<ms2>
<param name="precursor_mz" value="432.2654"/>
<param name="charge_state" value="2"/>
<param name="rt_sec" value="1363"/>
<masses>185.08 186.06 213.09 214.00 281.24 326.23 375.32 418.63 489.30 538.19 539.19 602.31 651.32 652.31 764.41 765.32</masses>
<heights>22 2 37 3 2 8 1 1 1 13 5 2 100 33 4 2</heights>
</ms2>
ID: VLIYLDK
Confidence in the match: 99%
Could also be: nothing close
Monoisotopic mass: 862.5164 Da
Share of listed intensity explained: 96%
Cleavages seen: 5 of 6
Observed mass: 862.516 Da
Peptide ends: one end was not made by the enzyme
Assignments: 185.08 a2 | 213.09 b2 | 326.23 b3 | 489.30 b4 | 538.19 y4 | 539.19 y4 M+1 | 602.31 b5 | 651.32 y5 | 652.31 y5 M+1 | 764.41 y6 | 765.32 y6 M+1

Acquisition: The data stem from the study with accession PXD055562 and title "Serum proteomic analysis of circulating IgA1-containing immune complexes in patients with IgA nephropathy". Origin (species): Homo sapiens. Experimental condition: material: blood serum; extract: polymeric IgA1 fraction. Proteins were cut into peptides with trypsin. What were the spectra measured on? LTQ Orbitrap Velos. MS2 resolution: low (0.5 m/z tolerance).